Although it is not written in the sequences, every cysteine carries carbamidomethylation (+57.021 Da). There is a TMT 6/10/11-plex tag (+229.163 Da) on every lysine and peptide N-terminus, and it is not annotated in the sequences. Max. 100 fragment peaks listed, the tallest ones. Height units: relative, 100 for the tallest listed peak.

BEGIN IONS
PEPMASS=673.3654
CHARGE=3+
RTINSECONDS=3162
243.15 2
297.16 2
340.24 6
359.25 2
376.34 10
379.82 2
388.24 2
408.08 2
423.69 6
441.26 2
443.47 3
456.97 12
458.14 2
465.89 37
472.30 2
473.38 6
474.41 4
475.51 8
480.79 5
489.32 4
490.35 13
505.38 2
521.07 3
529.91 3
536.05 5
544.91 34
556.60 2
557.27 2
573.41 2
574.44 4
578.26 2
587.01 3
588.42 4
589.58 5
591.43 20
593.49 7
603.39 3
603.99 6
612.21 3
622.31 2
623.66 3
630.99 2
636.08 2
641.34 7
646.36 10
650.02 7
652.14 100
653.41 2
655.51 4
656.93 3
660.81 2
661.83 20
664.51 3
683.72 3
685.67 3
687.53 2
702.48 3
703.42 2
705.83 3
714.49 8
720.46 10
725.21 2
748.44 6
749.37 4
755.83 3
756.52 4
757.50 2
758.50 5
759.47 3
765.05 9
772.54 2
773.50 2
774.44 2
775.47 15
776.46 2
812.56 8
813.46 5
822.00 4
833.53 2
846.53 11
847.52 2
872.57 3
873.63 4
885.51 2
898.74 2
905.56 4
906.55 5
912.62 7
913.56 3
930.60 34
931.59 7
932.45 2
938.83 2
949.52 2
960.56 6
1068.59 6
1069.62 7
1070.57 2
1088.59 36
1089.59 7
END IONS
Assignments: y1 +K = 376.34 | y2 +N = 490.35 | y3 +T = 591.43 | y4 +E = 720.46 | y5 +L = 833.53 | y6 +P = 930.60 | y6++ = 465.89 | y7++ +Q = 529.91 | b4 = 646.36 | b5 +E = 775.47 | b6 +A = 846.53 | b7 +N = 960.56 | b8 +Q = 1088.59 | b8++ = 544.91 | b12++ = 765.05 | y2-NH3 = 473.38 | y3-H2O = 573.41 | y4-H2O = 702.48 | y6-H2O = 912.62 | a3 = 505.38 | b5 13C = 776.46 | b6 13C = 847.52 | y6 13C = 931.59 | b8 13C = 1089.59
Assignment: TSDIEANQPLETNK (99%)
Elemental formula: C80[13C]8H146N20[15N]2O31
Precursor error: +0.5 ppm
Bond coverage: 10 of 13
From protein: UBAP1-MVB12-associated (UMA)-domain containing protein 1 (UMAD1, C9J7I0)
Taxon: Homo sapiens
Order not fixed by the main ion series: T1-I4

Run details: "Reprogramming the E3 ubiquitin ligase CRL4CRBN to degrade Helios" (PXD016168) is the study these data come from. In terms of species, the sample is from Homo sapiens. Sample details: run type: fraction series; strain: Jurkat; material: cells; health: T-cell acute lymphoblastic leukemia cell line; time: 4 hours; tmt channels: vehicle (DMSO) x3, ALV1 1 µM, ALV2 1 µM; fraction: 10. Proteins were cut into peptides with trypsin. Instrument: Orbitrap Fusion Lumos (fragmentation by CID). MS2 resolution: low (0.5 m/z tolerance).